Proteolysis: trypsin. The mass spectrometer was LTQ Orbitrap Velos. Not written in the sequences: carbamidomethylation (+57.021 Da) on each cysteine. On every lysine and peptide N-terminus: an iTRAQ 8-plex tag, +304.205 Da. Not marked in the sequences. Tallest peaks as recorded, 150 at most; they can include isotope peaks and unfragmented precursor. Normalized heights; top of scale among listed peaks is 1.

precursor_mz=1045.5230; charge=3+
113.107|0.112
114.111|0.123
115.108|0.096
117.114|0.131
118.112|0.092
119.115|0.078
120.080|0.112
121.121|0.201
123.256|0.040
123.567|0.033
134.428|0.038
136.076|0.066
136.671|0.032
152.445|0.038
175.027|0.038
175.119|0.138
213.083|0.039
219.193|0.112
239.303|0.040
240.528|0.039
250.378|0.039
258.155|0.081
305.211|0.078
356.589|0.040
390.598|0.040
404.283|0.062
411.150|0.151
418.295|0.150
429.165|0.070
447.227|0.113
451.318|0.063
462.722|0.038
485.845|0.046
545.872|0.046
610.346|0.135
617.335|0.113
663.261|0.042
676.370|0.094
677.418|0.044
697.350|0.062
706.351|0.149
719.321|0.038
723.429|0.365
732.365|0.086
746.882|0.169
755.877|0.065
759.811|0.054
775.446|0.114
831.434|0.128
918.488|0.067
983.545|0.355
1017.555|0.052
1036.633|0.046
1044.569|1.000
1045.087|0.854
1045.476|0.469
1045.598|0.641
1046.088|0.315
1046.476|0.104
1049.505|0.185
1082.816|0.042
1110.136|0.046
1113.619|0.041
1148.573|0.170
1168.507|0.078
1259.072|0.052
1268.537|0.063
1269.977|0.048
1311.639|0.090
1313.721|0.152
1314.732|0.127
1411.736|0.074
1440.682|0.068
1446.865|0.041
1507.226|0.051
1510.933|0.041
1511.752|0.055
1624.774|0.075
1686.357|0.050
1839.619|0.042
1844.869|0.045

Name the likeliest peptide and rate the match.
YAALPYPDDTVLAEYVW(diox)VDAVGNTR
How sure: very likely
Other possibilities: nothing close

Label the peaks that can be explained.
reporter ion 113.107
reporter ion 114.111
reporter ion 115.108
reporter ion 117.114
reporter ion 118.112
reporter ion 119.115
reporter ion 121.121
immonium Y 136.076
y1 175.119
y2-H2O 258.155
tag ion 305.211
internal PDDT 429.165
y4 447.227
b3 610.346
y6 617.335
b4 723.429
y7 732.365
y8 831.434
b6 983.545
y9 1049.505
y10 1148.573
y11 1311.639
y12 1440.682
y14 1624.774

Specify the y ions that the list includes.
y1, y4, y6, y7, y8, y9, y10, y11, y12 and y14.

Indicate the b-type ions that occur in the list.
b3, b4 and b6.

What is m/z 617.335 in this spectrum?
The peak at m/z 617.335 is assigned to y6, which represents the last 6 residues (AVGNTR), charge 1+.

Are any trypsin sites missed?
None.